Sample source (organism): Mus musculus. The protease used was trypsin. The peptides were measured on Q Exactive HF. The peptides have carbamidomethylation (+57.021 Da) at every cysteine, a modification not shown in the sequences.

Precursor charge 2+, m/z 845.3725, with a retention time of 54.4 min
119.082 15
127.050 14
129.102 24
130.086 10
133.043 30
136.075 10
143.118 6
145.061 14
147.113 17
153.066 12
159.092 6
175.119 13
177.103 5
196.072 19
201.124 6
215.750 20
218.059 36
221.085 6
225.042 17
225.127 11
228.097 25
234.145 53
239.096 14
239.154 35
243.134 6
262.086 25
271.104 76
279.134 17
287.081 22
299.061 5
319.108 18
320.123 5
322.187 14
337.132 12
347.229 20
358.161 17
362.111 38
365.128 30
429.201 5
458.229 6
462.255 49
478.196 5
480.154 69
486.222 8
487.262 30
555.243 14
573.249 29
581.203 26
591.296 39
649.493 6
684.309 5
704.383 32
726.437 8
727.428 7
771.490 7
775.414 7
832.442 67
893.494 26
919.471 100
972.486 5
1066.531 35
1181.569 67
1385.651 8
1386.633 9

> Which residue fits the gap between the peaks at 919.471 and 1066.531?
That is a gap of 147.060, so it matches phenylalanine (F) (residue mass 147.068).

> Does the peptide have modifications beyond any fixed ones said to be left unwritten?
Yes. Present: carbamylation on the N-terminus.

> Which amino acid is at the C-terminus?
That is lysine (K).

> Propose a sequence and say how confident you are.
1. [Carbamyl]-TCGFDFSGALEDISK: 0.90

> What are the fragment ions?
m/z 919.471: y9
m/z 480.154: internal CGFD
m/z 832.442: y8
m/z 1181.569: y11
m/z 234.145: y2
m/z 462.255: y4
m/z 591.296: y5
m/z 362.111: b3
m/z 218.059: internal CG
m/z 1066.531: y10
m/z 704.383: y6
m/z 133.043: immonium C(cam)
m/z 365.128: internal CGF
m/z 129.102: y1-H2O
m/z 287.081: b2-H2O
m/z 347.229: y3
m/z 358.161: internal LED
m/z 147.113: y1
m/z 145.061: b1
m/z 130.086: y1-NH3
m/z 1385.651: y13
m/z 775.414: y7
m/z 243.134: internal LE
m/z 201.124: internal IS
m/z 320.123: internal GFD